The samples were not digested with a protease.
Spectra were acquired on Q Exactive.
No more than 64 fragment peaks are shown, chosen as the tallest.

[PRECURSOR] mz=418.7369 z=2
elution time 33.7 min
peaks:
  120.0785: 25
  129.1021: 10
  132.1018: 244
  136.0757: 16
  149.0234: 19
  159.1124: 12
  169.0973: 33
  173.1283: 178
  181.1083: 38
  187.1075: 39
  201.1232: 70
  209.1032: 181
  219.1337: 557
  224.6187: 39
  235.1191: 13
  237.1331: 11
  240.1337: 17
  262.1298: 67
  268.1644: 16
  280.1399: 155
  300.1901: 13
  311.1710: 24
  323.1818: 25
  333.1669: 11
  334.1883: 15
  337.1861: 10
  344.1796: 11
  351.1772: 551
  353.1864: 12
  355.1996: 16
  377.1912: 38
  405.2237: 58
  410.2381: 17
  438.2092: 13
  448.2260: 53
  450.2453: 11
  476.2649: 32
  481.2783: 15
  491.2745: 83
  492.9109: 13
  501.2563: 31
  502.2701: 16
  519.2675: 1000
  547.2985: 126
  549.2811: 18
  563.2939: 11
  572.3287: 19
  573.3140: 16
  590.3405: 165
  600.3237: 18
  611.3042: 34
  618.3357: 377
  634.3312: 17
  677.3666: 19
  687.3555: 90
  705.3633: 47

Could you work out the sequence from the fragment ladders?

Since the precursor at m/z 418.7369 has charge 2+, its neutral mass is 835.459 Da.

The b-ion series, read from the N-terminus, with a start of 1.007 (one proton):
b2 209.1032: +208.0959 = perhaps A + H (order unknown)
b3 280.1399: +71.0367 = A
b4 351.1772: +71.0373 = A
b5 448.2260: +97.0488 = P
b6 519.2675: +71.0415 = A
b7 618.3357: +99.0682 = V
b8 705.3633: +87.0276 = S
Subtracting water and the last b ion from MH+: 113.09 = L/I

The steps fix [gap 208.0959]AAPAVSL, where a mass stands for residues that they leave open. L is written for L/I.

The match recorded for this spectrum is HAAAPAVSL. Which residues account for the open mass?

208.0959: HA, 208.096 by calculation
Peptide mass: 835.455 Da (calculated).

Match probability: 99%
Identified fragments: 132.10 is y1, 159.11 is internal-VS-CO, 169.10 is internal-AP, 181.11 is a2, 187.11 is internal-VS, 201.12 is y2-H2O, 209.10 is b2, 219.13 is y2, 224.62 is b5 2+, 240.13 is internal-AAP, 262.13 is b3-H2O, 268.16 is internal-PAV, 280.14 is b3, 300.19 is y3-H2O, 311.17 is internal-AAAP, 323.18 is a4, 333.17 is b4-H2O, 344.18 is b8-H2O 2+, 351.18 is b4, 353.19 is b8 2+, 355.20 is internal-PAVS, 448.23 is b5, 491.27 is a6, 501.26 is b6-H2O, 519.27 is b6, 590.34 is a7, 600.32 is b7-H2O, 618.34 is b7, 687.36 is b8-H2O, 705.36 is b8